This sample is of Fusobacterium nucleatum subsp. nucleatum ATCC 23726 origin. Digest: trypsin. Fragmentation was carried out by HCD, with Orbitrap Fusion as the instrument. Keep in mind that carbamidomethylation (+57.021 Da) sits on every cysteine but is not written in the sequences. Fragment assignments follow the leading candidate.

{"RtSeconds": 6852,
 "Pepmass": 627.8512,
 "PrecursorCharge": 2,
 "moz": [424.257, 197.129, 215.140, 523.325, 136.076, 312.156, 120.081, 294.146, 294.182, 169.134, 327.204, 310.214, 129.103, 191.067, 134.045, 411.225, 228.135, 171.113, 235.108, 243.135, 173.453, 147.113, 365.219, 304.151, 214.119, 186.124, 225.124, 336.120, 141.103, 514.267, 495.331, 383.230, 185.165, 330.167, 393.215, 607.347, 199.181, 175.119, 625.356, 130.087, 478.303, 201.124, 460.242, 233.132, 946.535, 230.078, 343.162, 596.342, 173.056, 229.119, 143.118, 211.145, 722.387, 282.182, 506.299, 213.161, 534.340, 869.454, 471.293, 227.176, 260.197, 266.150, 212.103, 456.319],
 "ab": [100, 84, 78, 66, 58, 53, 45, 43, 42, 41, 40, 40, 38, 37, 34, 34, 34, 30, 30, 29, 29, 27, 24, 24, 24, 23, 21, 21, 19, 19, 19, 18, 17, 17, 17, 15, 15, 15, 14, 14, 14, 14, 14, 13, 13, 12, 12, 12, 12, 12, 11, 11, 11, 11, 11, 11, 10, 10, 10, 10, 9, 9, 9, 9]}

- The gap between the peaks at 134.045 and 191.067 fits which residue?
  The step is 57.022; glycine (G) has residue mass 57.021 and matches it.

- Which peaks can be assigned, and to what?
  int(PVIN) (424.257) | a2 (215.140) | int(PVINV) (523.325) | b3-H2O (312.156) | int(VIN) (327.204) | int(PVI) (310.214) | y2 (191.067) | y1 (134.045) | b4-H2O (411.225) | b2 (243.135) | y3 (304.151) | b2-H2O (225.124) | int(SVPV) (383.230) | b3 (330.167) | b6-H2O (607.347) | b6 (625.356) | y2-H2O (173.056)

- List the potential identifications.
  EISVPVINVLGD (99%)

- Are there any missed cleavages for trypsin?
  Zero missed sites.

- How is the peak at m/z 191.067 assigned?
  The ion observed at m/z 191.067 is y2. It represents the last 2 residues (GD), charge 1+.

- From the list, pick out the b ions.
  b2, b3 and b6.